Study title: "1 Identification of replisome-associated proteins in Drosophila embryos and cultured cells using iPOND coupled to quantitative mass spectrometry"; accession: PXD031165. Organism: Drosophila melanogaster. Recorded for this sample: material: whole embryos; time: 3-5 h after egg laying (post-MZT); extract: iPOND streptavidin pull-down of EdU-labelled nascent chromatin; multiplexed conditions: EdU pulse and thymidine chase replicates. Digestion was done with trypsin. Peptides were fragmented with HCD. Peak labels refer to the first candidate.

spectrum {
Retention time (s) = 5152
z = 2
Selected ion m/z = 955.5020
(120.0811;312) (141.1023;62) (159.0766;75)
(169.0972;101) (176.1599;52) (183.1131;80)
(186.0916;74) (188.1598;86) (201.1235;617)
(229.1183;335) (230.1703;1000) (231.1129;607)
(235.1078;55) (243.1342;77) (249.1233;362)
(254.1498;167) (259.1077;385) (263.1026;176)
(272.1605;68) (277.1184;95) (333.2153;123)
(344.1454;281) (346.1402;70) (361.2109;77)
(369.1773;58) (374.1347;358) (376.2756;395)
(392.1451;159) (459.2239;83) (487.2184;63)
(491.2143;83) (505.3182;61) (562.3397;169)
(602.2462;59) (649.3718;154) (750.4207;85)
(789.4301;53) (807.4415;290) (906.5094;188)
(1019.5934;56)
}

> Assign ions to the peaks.
376.2756 y1 +K(tmt) | 505.3182 y2 +E | 562.3397 y3 +G | 649.3718 y4 +S | 750.4207 y5 +T | 807.4415 y6 +G | 906.5094 y7 +V | 1019.5934 y8 +I | 277.1184 b2 +EF | 392.1451 b3 +D | 789.4301 y6-H2O | 259.1077 b2-H2O | 374.1347 b3-H2O | 487.2184 b4-H2O | 602.2462 b5-H2O | 249.1233 a2 | 159.0766 int. GT | 201.1235 int. DL-CO | 229.1183 int. DL | 235.1078 int. FD-CO | 254.1498 int. IGT-H2O | 263.1026 int. FD | 272.1605 int. IGT | 344.1454 int. DLD | 491.2143 int. FDLD | 120.0811 Imm-F | 230.1703 intact tag

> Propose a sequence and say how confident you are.
EFDLDIGTIVGTSGEK(tmt)
How sure: very high, 99%
Runners-up: none

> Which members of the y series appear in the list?
y1, y2, y3, y4, y5, y6, y7 and y8.

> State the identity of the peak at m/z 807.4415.
The ion y6 gives the peak at m/z 807.4415; it corresponds to the last 6 residues (GTSGEK), charge 1+.

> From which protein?
Prolyl endopeptidase (Dmel\CG5355, Q9VKW5), residues 418 to 433; the same sequence is also encoded elsewhere (other genes: 1).